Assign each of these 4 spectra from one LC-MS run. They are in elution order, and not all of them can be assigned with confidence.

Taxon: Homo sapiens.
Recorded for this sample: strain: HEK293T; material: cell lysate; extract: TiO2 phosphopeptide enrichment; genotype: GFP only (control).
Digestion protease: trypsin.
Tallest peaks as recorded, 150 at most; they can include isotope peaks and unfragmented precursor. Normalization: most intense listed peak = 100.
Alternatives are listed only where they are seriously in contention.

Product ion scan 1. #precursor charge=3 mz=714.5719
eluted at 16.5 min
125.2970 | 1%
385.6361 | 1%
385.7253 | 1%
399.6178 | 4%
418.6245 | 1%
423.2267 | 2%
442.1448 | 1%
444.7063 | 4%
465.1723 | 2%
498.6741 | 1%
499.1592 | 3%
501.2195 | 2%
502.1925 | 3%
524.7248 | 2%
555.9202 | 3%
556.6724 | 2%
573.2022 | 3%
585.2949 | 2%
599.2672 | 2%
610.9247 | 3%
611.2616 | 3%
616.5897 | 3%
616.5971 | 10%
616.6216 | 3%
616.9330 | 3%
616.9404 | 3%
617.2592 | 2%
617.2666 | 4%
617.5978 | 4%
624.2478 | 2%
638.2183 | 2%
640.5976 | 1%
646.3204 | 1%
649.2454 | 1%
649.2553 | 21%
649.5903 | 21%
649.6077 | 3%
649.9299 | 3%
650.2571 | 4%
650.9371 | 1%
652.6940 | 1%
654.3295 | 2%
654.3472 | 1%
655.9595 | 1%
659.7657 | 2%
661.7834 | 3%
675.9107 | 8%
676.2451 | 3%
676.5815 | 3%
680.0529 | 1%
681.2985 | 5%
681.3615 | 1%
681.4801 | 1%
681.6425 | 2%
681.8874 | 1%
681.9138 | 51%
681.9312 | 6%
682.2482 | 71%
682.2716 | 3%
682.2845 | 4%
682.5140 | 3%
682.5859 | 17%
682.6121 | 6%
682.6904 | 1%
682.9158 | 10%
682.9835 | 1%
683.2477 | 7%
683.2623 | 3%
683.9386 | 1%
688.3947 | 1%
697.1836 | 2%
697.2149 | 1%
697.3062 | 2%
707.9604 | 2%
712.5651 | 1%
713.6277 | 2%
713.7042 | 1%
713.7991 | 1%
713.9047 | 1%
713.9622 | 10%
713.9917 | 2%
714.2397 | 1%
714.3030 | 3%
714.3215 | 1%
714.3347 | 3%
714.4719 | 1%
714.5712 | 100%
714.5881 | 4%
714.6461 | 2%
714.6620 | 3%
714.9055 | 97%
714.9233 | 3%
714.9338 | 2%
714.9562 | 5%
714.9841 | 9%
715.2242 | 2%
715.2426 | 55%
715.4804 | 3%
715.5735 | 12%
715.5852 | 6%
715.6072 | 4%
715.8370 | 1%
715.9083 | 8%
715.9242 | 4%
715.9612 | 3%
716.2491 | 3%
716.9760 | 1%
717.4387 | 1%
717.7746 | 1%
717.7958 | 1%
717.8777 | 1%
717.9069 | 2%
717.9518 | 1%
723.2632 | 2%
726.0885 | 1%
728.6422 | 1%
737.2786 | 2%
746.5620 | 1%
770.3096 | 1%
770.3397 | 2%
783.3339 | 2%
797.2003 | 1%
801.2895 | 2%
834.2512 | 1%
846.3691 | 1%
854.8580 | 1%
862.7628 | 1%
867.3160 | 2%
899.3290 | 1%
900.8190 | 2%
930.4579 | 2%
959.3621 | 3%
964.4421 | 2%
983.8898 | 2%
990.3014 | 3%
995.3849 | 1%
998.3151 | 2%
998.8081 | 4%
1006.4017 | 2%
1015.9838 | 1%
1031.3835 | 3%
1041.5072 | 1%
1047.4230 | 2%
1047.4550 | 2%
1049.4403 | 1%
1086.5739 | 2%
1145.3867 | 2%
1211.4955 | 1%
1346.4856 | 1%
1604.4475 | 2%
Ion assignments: 499.1592 is y7 2+ | 556.6724 is y8 2+ | 573.2022 is b8 2+ | 585.2949 is b4 | 681.9138 is precursor-H3PO4 3+ | 682.2482 is precursor-H3PO4 3+ isotope | 697.1836 is y5 | 714.5712 is precursor 3+ | 717.7958 is b11-H3PO4 2+ | 723.2632 is b10 2+ | 801.2895 is b12-H3PO4 2+ | 834.2512 is y6 | 867.3160 is b6 | 899.3290 is y7-H3PO4 | 998.3151 is b14 2+ | 998.8081 is b14 2+ isotope | 1047.4230 is b8-H3PO4 | 1145.3867 is b8
Call: RHQYS[Phospho]DYDYHSS[Phospho]S[Phospho]EK
Reliability: long shot, 25%
Runners-up: RHQYS[Phospho]DYDYHS[Phospho]SS[Phospho]EK (long shot, 5%); RHQYS[Phospho]DYDYHS[Phospho]S[Phospho]SEK (long shot, 5%)
Positional isomers that this scan does not fully resolve.

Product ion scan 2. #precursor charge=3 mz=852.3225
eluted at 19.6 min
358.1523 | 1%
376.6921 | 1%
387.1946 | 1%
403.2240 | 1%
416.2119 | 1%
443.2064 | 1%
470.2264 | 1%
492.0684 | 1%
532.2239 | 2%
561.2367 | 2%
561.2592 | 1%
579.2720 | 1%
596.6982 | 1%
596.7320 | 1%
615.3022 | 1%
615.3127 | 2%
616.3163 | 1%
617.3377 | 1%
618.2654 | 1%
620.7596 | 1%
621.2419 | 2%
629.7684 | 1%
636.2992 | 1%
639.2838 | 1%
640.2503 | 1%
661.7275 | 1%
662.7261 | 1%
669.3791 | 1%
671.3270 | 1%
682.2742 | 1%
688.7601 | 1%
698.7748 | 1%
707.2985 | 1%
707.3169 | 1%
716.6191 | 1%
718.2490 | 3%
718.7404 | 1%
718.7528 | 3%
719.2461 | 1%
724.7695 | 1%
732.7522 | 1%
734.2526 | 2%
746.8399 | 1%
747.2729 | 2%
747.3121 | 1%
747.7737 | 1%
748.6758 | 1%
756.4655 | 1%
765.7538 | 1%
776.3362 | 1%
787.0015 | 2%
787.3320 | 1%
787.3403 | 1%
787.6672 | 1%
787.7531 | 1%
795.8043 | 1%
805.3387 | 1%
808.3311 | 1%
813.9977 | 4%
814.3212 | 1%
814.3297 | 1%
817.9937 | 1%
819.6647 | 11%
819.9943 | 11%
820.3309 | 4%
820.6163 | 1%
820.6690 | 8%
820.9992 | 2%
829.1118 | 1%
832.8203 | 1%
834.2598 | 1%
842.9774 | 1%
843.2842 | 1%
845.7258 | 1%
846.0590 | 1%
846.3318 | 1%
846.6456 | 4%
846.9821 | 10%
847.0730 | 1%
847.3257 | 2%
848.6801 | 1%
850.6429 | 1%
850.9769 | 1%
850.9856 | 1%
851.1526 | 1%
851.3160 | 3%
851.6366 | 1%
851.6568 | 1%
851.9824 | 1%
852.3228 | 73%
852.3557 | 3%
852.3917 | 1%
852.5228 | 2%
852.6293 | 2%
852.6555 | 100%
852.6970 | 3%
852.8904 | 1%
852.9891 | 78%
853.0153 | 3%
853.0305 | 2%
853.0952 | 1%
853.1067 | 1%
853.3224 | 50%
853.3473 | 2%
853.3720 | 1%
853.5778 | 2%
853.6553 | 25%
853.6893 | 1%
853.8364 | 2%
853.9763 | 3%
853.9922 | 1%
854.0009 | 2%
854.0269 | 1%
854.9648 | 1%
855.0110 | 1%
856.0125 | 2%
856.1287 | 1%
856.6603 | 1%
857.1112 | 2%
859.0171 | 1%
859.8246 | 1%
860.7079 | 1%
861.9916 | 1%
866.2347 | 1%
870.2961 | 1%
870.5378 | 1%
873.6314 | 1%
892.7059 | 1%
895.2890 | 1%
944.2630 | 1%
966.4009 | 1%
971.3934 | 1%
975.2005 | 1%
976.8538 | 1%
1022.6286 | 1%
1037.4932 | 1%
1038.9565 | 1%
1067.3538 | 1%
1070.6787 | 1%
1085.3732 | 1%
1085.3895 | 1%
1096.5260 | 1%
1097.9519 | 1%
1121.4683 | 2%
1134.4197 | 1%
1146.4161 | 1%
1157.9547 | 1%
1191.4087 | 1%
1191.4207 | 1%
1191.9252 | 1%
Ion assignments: no assignments
Call: unidentified

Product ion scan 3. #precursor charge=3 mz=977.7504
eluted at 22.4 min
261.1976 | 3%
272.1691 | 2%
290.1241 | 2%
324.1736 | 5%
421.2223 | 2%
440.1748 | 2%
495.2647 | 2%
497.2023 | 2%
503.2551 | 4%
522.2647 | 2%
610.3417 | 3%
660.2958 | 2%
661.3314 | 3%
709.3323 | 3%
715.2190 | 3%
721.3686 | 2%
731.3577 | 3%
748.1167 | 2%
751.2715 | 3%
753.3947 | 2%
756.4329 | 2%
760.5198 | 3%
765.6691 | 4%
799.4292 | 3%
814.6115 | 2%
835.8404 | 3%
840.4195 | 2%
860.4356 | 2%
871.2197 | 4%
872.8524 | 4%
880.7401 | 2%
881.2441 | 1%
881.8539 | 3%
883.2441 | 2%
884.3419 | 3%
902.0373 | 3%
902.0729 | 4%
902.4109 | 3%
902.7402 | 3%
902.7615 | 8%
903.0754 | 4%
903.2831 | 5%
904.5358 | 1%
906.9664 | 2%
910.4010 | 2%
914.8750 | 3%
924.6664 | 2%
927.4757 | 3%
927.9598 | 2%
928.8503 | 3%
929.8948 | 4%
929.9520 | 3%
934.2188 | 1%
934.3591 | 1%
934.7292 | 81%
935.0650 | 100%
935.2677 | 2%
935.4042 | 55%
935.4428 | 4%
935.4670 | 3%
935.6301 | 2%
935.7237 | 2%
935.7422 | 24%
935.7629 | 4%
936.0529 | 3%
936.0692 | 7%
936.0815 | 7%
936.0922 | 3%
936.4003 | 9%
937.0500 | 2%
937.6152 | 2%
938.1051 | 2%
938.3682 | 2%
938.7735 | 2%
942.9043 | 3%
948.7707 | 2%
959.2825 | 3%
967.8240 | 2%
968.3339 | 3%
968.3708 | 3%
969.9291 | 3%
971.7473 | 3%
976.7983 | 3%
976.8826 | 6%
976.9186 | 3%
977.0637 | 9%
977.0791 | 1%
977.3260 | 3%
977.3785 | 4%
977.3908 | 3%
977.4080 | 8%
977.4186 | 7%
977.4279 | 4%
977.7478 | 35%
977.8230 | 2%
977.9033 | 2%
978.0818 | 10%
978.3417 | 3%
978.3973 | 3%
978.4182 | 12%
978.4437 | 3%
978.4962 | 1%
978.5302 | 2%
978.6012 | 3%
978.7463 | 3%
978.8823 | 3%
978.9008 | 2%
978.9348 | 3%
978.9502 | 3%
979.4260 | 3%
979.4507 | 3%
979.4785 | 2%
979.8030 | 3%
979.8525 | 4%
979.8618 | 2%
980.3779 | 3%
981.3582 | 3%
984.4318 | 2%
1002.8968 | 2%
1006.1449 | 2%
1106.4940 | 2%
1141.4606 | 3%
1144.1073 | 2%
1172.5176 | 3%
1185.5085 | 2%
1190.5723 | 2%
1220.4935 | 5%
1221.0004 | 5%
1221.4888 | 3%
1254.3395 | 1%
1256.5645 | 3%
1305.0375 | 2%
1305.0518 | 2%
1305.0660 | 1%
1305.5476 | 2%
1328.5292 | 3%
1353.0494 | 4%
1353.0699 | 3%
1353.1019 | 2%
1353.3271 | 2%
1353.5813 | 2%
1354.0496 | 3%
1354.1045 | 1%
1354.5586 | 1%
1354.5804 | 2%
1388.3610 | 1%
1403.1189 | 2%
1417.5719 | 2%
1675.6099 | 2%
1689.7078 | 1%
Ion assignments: 753.3947 is y7 | 840.4195 is y8 | 860.4356 is b11-H2O | 934.7292 is y29 3+ | 935.0650 is y29 3+ isotope | 935.4042 is y29 3+ 2nd isotope | 971.7473 is precursor-NH3 3+ | 977.4186 is precursor 3+ | 977.7478 is precursor 3+ isotope | 978.0818 is precursor 3+ 2nd isotope | 978.4182 is precursor 3+ 3rd isotope | 1141.4606 is y23 2+ | 1220.4935 is y25 2+ | 1221.0004 is y25 2+ isotope | 1256.5645 is y12 | 1353.0699 is y28 2+ | 1353.5813 is y28 2+ isotope
Call: GAPPPAASASAAAS[Phospho]GGEDEEEASSPDSGHLK via the M+1 peak
Reliability: long shot, 20%
Runners-up: GAPPPAASAS[Phospho]AAASGGEDEEEASSPDSGHLK via the M+1 peak (long shot, 15%); GAPPPAASASAAASGGEDEEEAS[Phospho]SPDSGHLK via the M+1 peak (long shot, 15%)
Positional isomers that this scan does not fully resolve.

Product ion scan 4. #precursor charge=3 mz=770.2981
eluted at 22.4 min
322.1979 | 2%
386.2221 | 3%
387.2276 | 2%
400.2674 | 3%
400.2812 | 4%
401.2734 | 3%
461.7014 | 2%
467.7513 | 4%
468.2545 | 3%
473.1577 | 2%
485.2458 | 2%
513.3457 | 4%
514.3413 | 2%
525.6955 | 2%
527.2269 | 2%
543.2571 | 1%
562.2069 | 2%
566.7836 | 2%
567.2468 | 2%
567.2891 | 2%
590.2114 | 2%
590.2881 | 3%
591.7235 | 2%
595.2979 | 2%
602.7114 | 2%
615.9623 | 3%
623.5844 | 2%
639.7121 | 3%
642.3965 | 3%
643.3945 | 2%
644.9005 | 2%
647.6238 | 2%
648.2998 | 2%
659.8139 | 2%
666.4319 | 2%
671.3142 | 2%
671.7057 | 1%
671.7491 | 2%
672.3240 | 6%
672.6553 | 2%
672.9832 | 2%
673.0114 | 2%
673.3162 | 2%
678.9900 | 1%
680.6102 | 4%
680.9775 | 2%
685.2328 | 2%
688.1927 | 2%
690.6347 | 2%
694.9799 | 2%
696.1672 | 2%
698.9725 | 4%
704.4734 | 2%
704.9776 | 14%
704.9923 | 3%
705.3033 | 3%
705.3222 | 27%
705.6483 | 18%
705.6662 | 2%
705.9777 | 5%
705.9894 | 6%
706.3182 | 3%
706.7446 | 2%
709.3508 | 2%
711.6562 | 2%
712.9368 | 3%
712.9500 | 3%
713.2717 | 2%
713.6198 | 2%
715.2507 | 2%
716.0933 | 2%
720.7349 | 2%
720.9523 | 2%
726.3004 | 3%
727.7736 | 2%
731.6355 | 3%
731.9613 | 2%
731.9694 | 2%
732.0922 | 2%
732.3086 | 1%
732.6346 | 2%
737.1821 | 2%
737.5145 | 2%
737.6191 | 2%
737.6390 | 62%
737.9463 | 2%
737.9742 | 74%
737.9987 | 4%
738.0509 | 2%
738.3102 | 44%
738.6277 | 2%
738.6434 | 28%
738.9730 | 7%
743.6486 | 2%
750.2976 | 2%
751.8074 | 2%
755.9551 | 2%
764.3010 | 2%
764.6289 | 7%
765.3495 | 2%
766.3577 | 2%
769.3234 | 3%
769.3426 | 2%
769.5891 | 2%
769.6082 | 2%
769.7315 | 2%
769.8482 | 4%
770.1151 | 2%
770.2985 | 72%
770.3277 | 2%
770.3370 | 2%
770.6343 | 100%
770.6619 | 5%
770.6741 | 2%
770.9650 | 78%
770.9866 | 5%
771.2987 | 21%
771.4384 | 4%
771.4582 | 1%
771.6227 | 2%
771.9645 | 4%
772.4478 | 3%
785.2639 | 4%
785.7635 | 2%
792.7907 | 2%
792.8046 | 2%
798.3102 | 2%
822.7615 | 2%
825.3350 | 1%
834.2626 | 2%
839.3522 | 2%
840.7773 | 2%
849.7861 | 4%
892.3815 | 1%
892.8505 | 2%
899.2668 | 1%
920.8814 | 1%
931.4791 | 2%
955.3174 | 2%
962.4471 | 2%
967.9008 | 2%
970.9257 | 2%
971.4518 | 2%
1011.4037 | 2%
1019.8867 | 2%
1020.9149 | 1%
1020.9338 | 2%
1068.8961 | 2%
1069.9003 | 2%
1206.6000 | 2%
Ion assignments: 386.2221 is y6 2+ | 400.2674 is y3 | 467.7513 is y7 2+ | 468.2545 is y7 2+ isotope | 513.3457 is y4 | 566.7836 is y9-H3PO4 2+ | 567.2891 is y9-H3PO4 2+ isotope | 595.2979 is y10-H3PO4 2+ | 642.3965 is y5 | 643.3945 is y5 isotope | 659.8139 is y11-H3PO4 2+ | 688.1927 is b11 2+ | 712.9368 is y16 3+ | 713.2717 is y16 3+ isotope | 720.7349 is b12-H3PO4 2+ | 737.6390 is precursor-H3PO4 3+ | 737.9742 is precursor-H3PO4 3+ isotope | 738.3102 is precursor-H3PO4 3+ 2nd isotope | 738.6434 is precursor-H3PO4 3+ 3rd isotope | 764.3010 is precursor-H2O 3+ | 764.6289 is precursor-NH3 3+ | 770.2985 is precursor 3+ | 770.6343 is precursor 3+ isotope | 770.9650 is precursor 3+ 2nd isotope | 771.2987 is precursor 3+ 3rd isotope | 785.2639 is b13-H3PO4 2+ | 785.7635 is b13-H3PO4 2+ isotope | 834.2626 is b13 2+ | 849.7861 is b14-H3PO4 2+ | 920.8814 is y14 2+ | 955.3174 is b15 2+ | 1068.8961 is y16 2+
Call: TAS[Phospho]ETRS[Phospho]EGS[Phospho]EYEEIPKR
Reliability: long shot, 35%
Runners-up: T[Phospho]ASETRS[Phospho]EGS[Phospho]EYEEIPKR (long shot, 25%); TAS[Phospho]ET[Phospho]RSEGS[Phospho]EYEEIPKR (long shot, 15%); T[Phospho]ASET[Phospho]RSEGS[Phospho]EYEEIPKR (long shot, 10%)
Positional isomers that this scan does not fully resolve.